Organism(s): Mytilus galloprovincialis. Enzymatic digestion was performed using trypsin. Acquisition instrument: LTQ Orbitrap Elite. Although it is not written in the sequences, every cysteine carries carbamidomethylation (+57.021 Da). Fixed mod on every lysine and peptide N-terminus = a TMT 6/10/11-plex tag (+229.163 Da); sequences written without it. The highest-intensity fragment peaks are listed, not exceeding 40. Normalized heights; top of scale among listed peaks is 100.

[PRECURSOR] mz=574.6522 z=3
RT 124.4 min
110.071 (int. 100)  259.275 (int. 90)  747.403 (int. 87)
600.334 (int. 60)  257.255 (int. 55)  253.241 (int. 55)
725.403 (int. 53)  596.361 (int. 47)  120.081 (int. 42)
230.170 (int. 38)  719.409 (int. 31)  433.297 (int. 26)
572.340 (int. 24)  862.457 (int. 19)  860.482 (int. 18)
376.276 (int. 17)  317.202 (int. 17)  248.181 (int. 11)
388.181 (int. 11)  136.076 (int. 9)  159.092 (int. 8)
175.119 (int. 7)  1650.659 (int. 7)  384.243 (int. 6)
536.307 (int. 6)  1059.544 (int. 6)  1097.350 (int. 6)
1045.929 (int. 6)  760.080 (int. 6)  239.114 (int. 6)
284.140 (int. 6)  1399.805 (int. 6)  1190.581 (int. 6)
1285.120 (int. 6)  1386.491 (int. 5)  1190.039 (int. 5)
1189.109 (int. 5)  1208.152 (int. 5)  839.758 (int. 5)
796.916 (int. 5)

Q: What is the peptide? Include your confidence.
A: SPWFIHEYGK, confident, 99%

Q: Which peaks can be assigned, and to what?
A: 110.07 imm H | 120.08 imm F | 136.08 imm Y | 159.09 imm W | 230.17 tag ion | 284.14 int. PW | 317.20 b1 | 376.28 y1 | 433.30 y2 | 572.34 a3 | 596.36 y3 | 600.33 b3 | 719.41 a4 | 725.40 y4 | 747.40 b4 | 860.48 b5 | 862.46 y5